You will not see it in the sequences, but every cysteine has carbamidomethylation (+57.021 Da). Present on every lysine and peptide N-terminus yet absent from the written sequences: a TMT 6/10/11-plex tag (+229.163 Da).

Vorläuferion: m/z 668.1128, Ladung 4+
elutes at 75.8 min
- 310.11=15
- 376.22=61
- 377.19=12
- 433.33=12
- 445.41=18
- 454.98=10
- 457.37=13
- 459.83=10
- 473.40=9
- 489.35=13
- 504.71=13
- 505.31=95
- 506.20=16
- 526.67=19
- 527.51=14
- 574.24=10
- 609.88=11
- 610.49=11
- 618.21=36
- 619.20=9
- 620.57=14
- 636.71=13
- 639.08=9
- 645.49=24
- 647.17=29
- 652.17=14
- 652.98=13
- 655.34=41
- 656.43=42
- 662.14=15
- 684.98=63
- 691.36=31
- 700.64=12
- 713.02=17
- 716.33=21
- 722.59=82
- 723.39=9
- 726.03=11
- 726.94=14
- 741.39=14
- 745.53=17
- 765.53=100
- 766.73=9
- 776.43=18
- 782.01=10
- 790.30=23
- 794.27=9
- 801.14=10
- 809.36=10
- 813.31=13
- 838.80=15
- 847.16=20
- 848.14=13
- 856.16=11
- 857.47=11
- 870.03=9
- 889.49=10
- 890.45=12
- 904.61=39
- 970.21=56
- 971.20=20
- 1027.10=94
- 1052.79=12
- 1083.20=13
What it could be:
- AEAFQLYQEAAQLDMLLEK: 99%
Modifications: only the fixed ones | Molecular formula: C115[13C]8H195N25[15N]2O36S | From protein: Flotillin-1 (FLOT1, O75955) | Organism: Homo sapiens | Measured neutral mass: 2668.422 Da | Order not shown by the fragments: A1-Q5, A11-Q12
Matched peaks: y1 = 376.22, y2 = 505.31, y3 = 618.21, y9++ = 645.49, y11++ = 745.53, y12++ = 809.36, b5 = 776.43, b6 = 889.49, b9++ = 655.34, b12++ = 790.30, b13++ = 847.16, b14++ = 904.61, b15++ = 970.21, b17++ = 1083.20, y1 isotope = 377.19, y2 isotope = 506.20, y3 isotope = 619.20

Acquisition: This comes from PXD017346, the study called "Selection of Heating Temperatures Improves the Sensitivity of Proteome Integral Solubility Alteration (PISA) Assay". This sample is of Homo sapiens origin. Sample details: material: cell line lysate. Protease used: trypsin. Peptides were fragmented with CID and the spectra were recorded on Orbitrap Fusion. Fragment masses are of low resolution, good to about 0.5 m/z.